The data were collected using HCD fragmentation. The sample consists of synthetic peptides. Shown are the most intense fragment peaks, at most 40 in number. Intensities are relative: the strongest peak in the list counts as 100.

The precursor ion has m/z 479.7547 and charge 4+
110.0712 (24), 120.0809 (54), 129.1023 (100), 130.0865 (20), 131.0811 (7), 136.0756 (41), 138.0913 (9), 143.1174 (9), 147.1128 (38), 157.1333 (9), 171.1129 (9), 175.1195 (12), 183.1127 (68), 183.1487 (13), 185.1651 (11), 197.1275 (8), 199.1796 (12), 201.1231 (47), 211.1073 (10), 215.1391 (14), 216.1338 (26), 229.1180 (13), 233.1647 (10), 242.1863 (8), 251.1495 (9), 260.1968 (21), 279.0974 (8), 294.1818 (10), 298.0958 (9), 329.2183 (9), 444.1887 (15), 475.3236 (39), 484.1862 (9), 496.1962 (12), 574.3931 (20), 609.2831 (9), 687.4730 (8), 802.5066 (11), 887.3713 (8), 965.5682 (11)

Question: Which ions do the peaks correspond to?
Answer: 147.1128 [y1+ +K], 260.1968 [y2+ +L], 475.3236 [y4+ +SK], 574.3931 [y5+ +V], 687.4730 [y6+ +L], 802.5066 [y7+ +D], 965.5682 [y8+ +Y], 229.1180 [b2+ +EV], 129.1023 [y1-H2O+], 130.0865 [y1-NH3+], 242.1863 [y2-H2O+], 211.1073 [b2-H2O+], 201.1231 [a2+], 329.2183 [internal SKL], 496.1962 [internal PTC[Carbamidomethyl]H], 609.2831 [internal PTC[Carbamidomethyl]HL], 110.0712 [imm(H)], 136.0756 [imm(Y)]

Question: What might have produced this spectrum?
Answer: EVNPTC[Carbamidomethyl]HLYDLVSKLK, probability 99%